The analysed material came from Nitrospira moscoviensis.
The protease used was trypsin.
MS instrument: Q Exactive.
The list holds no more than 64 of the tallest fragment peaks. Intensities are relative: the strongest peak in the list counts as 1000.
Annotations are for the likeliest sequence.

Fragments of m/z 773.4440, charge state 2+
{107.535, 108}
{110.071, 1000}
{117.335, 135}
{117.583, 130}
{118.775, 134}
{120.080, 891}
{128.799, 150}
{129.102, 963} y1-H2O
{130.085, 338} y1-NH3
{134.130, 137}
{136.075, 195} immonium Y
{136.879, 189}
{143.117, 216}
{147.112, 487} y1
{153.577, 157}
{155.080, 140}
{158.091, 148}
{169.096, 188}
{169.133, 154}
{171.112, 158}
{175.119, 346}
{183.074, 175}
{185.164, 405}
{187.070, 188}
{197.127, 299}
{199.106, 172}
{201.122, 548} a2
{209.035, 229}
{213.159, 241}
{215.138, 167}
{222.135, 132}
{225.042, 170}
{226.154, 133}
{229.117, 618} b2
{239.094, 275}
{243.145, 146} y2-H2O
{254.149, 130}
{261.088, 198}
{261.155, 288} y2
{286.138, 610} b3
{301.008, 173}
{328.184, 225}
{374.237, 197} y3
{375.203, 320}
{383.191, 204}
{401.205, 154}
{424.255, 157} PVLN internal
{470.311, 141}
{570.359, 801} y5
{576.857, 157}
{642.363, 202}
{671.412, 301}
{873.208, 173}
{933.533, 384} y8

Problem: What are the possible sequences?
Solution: {"VEGLTLYVTPVLNK": "99%"}

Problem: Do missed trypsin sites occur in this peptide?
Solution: Missed cleavages: none.

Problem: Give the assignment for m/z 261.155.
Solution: The ion observed at m/z 261.155 is y2. It represents the last 2 residues (NK), charge 1+.

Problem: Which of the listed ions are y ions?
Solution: y1, y2, y3, y5 and y8.